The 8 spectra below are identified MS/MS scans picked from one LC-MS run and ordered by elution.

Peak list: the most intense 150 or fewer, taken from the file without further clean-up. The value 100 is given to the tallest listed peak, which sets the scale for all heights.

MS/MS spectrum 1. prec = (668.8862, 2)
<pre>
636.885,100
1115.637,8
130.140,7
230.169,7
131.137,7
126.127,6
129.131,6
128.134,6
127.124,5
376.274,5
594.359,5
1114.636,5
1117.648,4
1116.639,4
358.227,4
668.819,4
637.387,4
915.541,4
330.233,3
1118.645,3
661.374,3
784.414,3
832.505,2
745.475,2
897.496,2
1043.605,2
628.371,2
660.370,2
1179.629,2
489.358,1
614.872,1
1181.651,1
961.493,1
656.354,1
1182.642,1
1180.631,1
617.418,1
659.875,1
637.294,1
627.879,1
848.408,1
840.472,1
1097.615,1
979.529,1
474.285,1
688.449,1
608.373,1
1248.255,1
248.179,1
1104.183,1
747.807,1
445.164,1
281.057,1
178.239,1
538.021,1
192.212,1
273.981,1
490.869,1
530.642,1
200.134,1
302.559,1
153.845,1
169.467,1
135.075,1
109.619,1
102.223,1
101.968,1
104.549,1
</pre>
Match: [TMT6plex]-QM[Oxidation]SGAQIK[TMT6plex]
ID confidence: 0.90
Precursor error: -0.6 ppm
Bonds covered: 7 of 7
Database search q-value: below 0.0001
Peak annotations: 126.13 is reporter ion, 127.12 is reporter ion, 128.13 is reporter ion, 129.13 is reporter ion, 130.14 is reporter ion, 131.14 is reporter ion, 230.17 is whole tag, 330.23 is a1, 358.23 is b1, 376.27 is y1, 489.36 is y2, 617.42 is y3, 636.89 is precursor-CH4SO^2, 637.39 is precursor-CH4SO^2+i, 656.35 is b5-CH4SO, 659.88 is precursor-H2O^2, 660.37 is precursor-NH3^2, 688.45 is y4, 745.48 is y5, 784.41 is b6-CH4SO, 832.51 is y6, 848.41 is b6, 897.50 is b7-CH4SO, 915.54 is y7-CH4SO, 961.49 is b7

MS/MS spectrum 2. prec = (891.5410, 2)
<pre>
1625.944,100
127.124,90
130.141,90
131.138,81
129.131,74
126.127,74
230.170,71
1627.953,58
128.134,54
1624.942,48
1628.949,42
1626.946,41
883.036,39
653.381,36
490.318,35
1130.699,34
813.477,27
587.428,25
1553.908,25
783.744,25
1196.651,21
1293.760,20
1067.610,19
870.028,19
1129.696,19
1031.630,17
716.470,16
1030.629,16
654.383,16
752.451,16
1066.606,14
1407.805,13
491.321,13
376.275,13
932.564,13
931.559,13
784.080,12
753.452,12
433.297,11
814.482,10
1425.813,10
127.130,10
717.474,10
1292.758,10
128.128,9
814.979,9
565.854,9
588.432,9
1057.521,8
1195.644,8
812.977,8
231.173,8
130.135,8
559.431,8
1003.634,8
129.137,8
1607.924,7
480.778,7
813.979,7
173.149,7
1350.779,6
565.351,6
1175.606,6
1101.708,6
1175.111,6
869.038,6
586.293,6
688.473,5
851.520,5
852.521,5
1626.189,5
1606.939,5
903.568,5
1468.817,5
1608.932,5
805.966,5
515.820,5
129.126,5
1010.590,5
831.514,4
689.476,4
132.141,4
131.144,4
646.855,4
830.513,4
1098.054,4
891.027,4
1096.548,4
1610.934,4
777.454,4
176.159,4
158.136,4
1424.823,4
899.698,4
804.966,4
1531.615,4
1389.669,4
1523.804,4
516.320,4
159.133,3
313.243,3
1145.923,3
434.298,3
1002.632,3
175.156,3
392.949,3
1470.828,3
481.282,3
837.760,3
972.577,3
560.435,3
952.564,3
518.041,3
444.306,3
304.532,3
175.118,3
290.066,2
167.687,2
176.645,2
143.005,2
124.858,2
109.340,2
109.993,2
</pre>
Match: [TMT6plex]-K[TMT6plex]EGGTVVYGGK[TMT6plex]
ID confidence: 0.99
Precursor error: +1.1 ppm
Bonds covered: 9 of 10
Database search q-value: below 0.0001
Peak annotations: 126.13 is reporter ion, 127.12 is reporter ion, 127.13 is reporter ion, 128.13 is reporter ion, 128.13 is reporter ion, 129.13 is reporter ion, 129.13 is reporter ion, 129.14 is reporter ion, 130.14 is reporter ion, 130.14 is reporter ion, 131.14 is reporter ion, 131.14 is reporter ion, 132.14 is reporter ion+i, 230.17 is whole tag, 231.17 is whole tag+i, 376.28 is y1, 433.30 is y2, 434.30 is y2+i, 490.32 is y3, 491.32 is y3+i, 515.82 is b6^2, 516.32 is b6^2+i, 559.43 is a1, 560.44 is a1+i, 565.35 is b7^2, 565.85 is b7^2+i, 587.43 is b1, 588.43 is b1+i, 653.38 is y4, 654.38 is y4+i, 688.47 is a2, 689.48 is a2+i, 716.47 is b2, 717.47 is b2+i, 752.45 is y5, 753.45 is y5+i, 830.51 is b4, 851.52 is y6, 852.52 is y6+i, 903.57 is a5, 931.56 is b5, 932.56 is b5+i, 952.56 is y7, 1002.63 is a6, 1030.63 is b6, 1031.63 is b6+i, 1066.61 is y9, 1101.71 is a7, 1129.70 is b7, 1195.64 is y10, 1292.76 is b8

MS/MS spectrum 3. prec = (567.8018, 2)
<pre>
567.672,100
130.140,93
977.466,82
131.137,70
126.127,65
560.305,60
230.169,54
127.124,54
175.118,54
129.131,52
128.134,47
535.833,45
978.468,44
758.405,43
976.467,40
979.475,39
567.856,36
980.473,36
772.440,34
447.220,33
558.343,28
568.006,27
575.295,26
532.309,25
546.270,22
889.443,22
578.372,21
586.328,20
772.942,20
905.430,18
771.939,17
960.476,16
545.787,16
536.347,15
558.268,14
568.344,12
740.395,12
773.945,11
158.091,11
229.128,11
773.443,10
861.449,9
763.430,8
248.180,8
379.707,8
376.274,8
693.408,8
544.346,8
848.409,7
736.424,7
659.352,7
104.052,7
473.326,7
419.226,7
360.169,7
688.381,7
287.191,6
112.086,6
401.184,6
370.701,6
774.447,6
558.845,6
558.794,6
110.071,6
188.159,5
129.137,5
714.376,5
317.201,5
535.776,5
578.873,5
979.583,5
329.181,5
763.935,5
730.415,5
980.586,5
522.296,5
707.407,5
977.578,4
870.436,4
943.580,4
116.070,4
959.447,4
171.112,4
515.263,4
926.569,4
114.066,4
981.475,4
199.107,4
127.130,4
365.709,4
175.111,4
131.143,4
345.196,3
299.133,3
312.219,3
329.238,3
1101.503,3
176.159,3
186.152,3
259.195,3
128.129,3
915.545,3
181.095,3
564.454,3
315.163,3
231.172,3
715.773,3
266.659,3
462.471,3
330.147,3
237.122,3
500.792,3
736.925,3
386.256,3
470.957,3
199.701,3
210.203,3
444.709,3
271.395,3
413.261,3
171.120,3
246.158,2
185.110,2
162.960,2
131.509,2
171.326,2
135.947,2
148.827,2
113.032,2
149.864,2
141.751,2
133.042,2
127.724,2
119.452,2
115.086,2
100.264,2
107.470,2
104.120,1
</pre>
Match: [TMT6plex]-GC[Carbamidomethyl]IPTMAR
ID confidence: 0.99
Precursor error: +0.2 ppm
Bonds covered: 6 of 7
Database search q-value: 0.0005
Peak annotations: 104.05 is immonium M, 112.09 is immonium R-NH3, 126.13 is reporter ion, 127.12 is reporter ion, 127.13 is reporter ion, 128.13 is reporter ion, 128.13 is reporter ion, 129.13 is reporter ion, 129.14 is reporter ion, 130.14 is reporter ion, 131.14 is reporter ion, 131.14 is reporter ion, 133.04 is immonium C(cam), 158.09 is y1-NH3, 175.12 is y1, 229.13 is y2-NH3, 230.17 is whole tag, 231.17 is whole tag+i, 246.16 is y2, 259.20 is a1, 287.19 is b1, 330.15 is int PTM, 360.17 is y3-NH3, 401.18 is int PTMA, 419.23 is a2, 447.22 is b2, 532.31 is a3, 558.27 is y5-NH3, 558.79 is precursor-H2O^2, 560.31 is b3, 575.30 is y5, 688.38 is y6, 740.40 is b5-H2O, 758.41 is b5, 848.41 is y7, 861.45 is a6, 889.44 is b6, 960.48 is b7

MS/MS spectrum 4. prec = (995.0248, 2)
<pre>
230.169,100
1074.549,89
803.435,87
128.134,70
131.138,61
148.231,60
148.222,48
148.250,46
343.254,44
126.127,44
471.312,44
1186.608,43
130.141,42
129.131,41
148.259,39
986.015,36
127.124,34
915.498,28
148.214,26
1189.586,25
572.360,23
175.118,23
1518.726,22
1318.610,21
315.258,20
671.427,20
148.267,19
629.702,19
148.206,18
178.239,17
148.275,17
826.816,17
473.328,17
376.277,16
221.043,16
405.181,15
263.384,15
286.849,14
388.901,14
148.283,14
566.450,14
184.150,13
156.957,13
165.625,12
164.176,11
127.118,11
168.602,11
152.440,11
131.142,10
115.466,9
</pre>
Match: [TMT6plex]-LQTVEDGVDAVQTASAR
ID confidence: 0.99
Precursor error: -1.4 ppm
Bonds covered: 8 of 16
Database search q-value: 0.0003
Peak annotations: 126.13 is reporter ion, 127.12 is reporter ion, 127.12 is reporter ion, 128.13 is reporter ion, 129.13 is reporter ion, 130.14 is reporter ion, 131.14 is reporter ion, 131.14 is reporter ion, 175.12 is y1, 230.17 is whole tag, 315.26 is a1, 343.25 is b1, 471.31 is b2, 572.36 is b3, 671.43 is b4, 803.44 is y8, 915.50 is b6, 986.02 is precursor-H2O^2, 1074.55 is y11, 1186.61 is b9, 1189.59 is y12, 1318.61 is y13, 1518.73 is y15

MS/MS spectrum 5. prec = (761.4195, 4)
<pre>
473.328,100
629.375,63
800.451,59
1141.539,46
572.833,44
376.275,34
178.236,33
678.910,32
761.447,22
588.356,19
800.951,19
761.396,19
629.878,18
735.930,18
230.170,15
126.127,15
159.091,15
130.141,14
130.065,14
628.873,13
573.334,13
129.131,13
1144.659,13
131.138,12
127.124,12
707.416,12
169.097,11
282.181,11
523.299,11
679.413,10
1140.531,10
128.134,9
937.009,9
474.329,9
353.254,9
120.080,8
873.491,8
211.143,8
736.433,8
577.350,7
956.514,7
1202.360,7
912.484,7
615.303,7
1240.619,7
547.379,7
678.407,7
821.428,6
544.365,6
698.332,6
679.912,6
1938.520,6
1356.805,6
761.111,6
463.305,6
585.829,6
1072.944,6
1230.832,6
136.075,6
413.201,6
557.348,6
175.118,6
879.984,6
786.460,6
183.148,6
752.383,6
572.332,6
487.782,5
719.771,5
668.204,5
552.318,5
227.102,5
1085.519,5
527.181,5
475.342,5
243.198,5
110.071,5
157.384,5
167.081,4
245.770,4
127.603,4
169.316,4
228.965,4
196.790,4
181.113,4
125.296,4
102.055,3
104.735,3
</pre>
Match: [TMT6plex]-K[TMT6plex]EEEAVLVGGEWSPSLDGLDPK[TMT6plex]
ID confidence: 0.99
Precursor error: -1.3 ppm
Bonds covered: 13 of 21
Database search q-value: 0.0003
Peak annotations: 102.06 is immonium E, 126.13 is reporter ion, 127.12 is reporter ion, 128.13 is reporter ion, 129.13 is reporter ion, 130.14 is reporter ion, 131.14 is reporter ion, 159.09 is immonium W, 230.17 is whole tag, 376.28 is y1, 413.20 is int PSLD, 473.33 is y2, 474.33 is y2+i, 487.78 is b4^2, 523.30 is b5^2, 572.83 is b6^2, 573.33 is b6^2+i, 585.83 is y9^2, 588.36 is y3, 629.38 is b7^2, 629.88 is b7^2+i, 678.91 is b8^2, 679.41 is b8^2+i, 679.91 is b8^2+2i, 707.42 is b9^2, 735.93 is b10^2, 736.43 is b10^2+i, 800.45 is b11^2, 800.95 is b11^2+i, 873.49 is y6, 937.01 is b13^2, 1144.66 is b6, 1356.81 is b8

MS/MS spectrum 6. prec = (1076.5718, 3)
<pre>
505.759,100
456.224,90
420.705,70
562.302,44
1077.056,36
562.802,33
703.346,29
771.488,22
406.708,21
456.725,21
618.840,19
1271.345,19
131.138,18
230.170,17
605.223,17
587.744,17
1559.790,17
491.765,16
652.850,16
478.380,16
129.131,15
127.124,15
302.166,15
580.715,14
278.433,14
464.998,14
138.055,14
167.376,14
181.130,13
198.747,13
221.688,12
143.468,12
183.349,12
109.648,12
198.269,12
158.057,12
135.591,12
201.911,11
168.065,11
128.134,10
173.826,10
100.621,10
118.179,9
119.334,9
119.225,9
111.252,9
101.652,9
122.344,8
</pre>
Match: [TMT6plex]-TGEGEHAVLLLPGM[Oxidation]LGSGETDFGPQIK[TMT6plex]
ID confidence: 0.90
Precursor error: -0.4 ppm
Bonds covered: 7 of 26
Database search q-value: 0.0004
Peak annotations: 127.12 is reporter ion, 128.13 is reporter ion, 129.13 is reporter ion, 131.14 is reporter ion, 230.17 is whole tag, 420.71 is b6^2, 456.22 is b7^2, 456.73 is b7^2+i, 505.76 is b8^2, 562.30 is b9^2, 562.80 is b9^2+i, 618.84 is b10^2, 703.35 is b5, 771.49 is y5

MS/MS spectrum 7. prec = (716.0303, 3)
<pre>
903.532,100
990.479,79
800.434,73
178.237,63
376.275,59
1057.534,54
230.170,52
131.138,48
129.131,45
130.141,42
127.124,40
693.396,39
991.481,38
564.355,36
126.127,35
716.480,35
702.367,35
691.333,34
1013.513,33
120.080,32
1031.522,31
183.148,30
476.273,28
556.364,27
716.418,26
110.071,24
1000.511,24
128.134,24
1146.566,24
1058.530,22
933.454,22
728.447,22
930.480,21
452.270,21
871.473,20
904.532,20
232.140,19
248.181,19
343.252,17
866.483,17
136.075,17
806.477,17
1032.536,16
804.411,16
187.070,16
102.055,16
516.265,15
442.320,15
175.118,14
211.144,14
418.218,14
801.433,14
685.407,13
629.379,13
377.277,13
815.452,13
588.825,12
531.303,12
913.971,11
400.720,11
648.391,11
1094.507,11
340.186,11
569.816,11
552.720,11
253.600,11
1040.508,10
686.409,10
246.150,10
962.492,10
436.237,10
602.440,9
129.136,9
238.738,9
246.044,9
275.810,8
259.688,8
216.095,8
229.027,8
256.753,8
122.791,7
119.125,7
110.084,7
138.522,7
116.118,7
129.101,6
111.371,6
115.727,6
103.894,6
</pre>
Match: [TMT6plex]-LVNEDAEGVGEIC[Carbamidomethyl]LWGR
ID confidence: 0.99
Precursor error: -1.7 ppm
Bonds covered: 16 of 16
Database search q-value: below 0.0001
Peak annotations: 102.06 is immonium E, 126.13 is reporter ion, 127.12 is reporter ion, 128.13 is reporter ion, 129.13 is reporter ion, 129.14 is reporter ion, 130.14 is reporter ion, 131.14 is reporter ion, 175.12 is y1, 230.17 is whole tag, 232.14 is y2, 343.25 is b1, 418.22 is y3, 442.32 is b2, 531.30 is y4, 556.36 is b3, 685.41 is b4, 686.41 is b4+i, 691.33 is y5, 800.43 is b5, 801.43 is b5+i, 804.41 is y6, 871.47 is b6, 933.45 is y7, 990.48 is y8, 991.48 is y8+i, 1000.51 is b7, 1040.51 is b8-NH3, 1057.53 is b8, 1058.53 is b8+i, 1146.57 is y10
Likely also present: [TMT6plex]-M[Oxidation]VPELDTIVPLESTK[TMT6plex] (3+, m/z 716.07): 376.28 is y1, 476.27 is b2, 564.36 is y3, 693.40 is y4, 702.37 is b4, 806.48 is y5, 815.45 is b5, 903.53 is y6, 930.48 is b6, 1031.52 is b7

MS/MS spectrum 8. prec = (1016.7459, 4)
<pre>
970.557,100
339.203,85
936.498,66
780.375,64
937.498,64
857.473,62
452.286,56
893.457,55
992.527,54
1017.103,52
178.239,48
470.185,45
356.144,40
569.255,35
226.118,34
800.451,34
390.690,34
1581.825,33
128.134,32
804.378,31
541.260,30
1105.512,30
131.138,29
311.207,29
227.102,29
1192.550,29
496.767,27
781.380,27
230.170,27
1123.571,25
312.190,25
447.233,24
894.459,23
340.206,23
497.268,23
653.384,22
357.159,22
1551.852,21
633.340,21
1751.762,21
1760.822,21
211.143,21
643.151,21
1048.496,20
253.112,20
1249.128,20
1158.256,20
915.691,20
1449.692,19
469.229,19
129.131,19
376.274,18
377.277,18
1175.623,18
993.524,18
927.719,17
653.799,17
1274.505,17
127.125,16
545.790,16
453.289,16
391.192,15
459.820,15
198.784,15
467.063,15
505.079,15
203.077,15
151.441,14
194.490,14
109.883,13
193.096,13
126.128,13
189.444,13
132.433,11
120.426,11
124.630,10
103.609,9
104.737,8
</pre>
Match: [TMT6plex]-ASSTGM[Oxidation]IVMDGVEVPEENVLPDVSGLSGPFGC[Carbamidomethyl]LNNAR
ID confidence: 0.90
Precursor error: +0.1 ppm
Bonds covered: 11 of 36
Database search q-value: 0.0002
Peak annotations: 126.13 is reporter ion, 127.13 is reporter ion, 128.13 is reporter ion, 129.13 is reporter ion, 131.14 is reporter ion, 230.17 is whole tag, 356.14 is int PEE, 470.19 is int PEEN, 569.26 is int PEENV, 633.34 is b5, 780.38 is b6, 781.38 is b6+i, 804.38 is y7, 893.46 is b7, 894.46 is b7+i, 992.53 is b8, 993.52 is b8+i, 1048.50 is y9, 1105.51 is y10, 1123.57 is b9, 1192.55 is y11, 1449.69 is y14, 1760.82 is y17

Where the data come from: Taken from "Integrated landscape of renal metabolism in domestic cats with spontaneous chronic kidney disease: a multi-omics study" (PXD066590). The sample was sourced from Felis catus. Recorded for this sample: material: kidney cortex. Digestion of the proteins employed trypsin. Data acquired on Orbitrap Fusion Lumos.